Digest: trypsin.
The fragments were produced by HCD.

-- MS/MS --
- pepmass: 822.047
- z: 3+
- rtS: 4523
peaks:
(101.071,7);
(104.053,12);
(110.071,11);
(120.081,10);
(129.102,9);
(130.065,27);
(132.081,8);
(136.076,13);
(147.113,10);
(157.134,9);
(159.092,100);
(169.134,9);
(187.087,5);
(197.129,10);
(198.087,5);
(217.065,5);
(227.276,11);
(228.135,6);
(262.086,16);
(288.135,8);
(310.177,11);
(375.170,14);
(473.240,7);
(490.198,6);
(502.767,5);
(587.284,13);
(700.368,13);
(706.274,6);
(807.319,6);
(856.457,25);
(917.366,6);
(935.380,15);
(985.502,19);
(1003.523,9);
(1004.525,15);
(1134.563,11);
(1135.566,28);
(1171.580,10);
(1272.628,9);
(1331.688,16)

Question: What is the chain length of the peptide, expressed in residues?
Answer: It has 20 residues.

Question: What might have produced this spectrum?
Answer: M[Oxidation]NIDTDTQWATWEGVLNYYK
Match probability: 99%

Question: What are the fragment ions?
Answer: {"101.071": "immonium Q", "104.053": "immonium M", "129.102": "y1-18", "136.076": "immonium Y", "147.113": "y1", "159.092": "immonium W", "198.087": "b2-64", "228.135": "NI internal", "262.086": "b2", "288.135": "TW internal", "310.177": "y2", "375.170": "b3", "473.240": "y3", "490.198": "b4", "587.284": "y4", "700.368": "y5", "706.274": "b6", "807.319": "b7", "856.457": "y7", "917.366": "b8-18", "935.380": "b8", "985.502": "y8", "1171.580": "y9", "1272.628": "y10"}

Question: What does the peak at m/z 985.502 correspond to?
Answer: m/z 985.502: y8, the last 8 residues (EGVLNYYK), charge 1+.

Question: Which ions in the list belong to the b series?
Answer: b2, b3, b4, b6, b7 and b8.